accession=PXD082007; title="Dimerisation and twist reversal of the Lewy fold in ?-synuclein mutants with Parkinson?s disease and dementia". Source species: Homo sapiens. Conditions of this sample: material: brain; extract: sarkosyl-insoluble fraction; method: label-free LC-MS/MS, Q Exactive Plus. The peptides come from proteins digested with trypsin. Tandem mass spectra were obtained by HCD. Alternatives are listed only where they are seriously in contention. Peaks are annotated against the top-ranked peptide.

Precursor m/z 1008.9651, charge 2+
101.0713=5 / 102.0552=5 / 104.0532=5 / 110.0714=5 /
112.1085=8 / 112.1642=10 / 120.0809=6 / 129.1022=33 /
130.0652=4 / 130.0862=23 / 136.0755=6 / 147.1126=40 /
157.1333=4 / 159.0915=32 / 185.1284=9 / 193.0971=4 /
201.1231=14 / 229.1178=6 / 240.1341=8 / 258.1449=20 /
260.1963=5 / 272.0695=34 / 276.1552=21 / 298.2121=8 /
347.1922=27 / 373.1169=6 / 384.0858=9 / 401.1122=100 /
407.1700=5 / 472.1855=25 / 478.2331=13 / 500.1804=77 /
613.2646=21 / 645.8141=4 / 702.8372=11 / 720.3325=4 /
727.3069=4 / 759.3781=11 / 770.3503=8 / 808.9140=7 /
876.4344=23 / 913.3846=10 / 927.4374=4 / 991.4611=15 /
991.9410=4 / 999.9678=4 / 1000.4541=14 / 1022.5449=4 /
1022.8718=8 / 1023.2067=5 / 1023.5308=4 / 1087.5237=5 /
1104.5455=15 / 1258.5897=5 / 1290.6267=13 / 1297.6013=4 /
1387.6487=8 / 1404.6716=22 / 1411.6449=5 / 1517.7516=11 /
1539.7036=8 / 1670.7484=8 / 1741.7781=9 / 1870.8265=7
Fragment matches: 101.0713 is immonium Q | 102.0552 is immonium E | 104.0532 is immonium M | 129.1022 is y1-H2O | 130.0862 is y1-NH3 | 147.1126 is y1 | 159.0915 is immonium W | 201.1231 is int EV-CO | 229.1178 is int EV | 258.1449 is y2-H2O | 272.0695 is b2 | 276.1552 is y2 | 347.1922 is y3 | 373.1169 is a3 | 384.0858 is b3-NH3 | 401.1122 is b3 | 472.1855 is a4 | 478.2331 is y4 | 500.1804 is b4 | 613.2646 is b5 | 645.8141 is y10++ | 702.8372 is y11++ | 720.3325 is y6 | 727.3069 is b6 | 759.3781 is y12++ | 770.3503 is b12++ | 808.9140 is y13++ | 876.4344 is y7 | 913.3846 is b7 | 991.4611 is y8 | 999.9678 is parent-H2O++ | 1000.4541 is parent-NH3++ | 1087.5237 is y9-NH3 | 1104.5455 is y9 | 1290.6267 is y10 | 1297.6013 is b10 | 1387.6487 is y11-NH3 | 1404.6716 is y11 | 1411.6449 is b11 | 1517.7516 is y12 | 1539.7036 is b12 | 1670.7484 is b13 | 1741.7781 is b14 | 1870.8265 is b15
Leading candidate: C[+57.0215]Q[-17.0265]EVINWLDRNQMAEK (medium)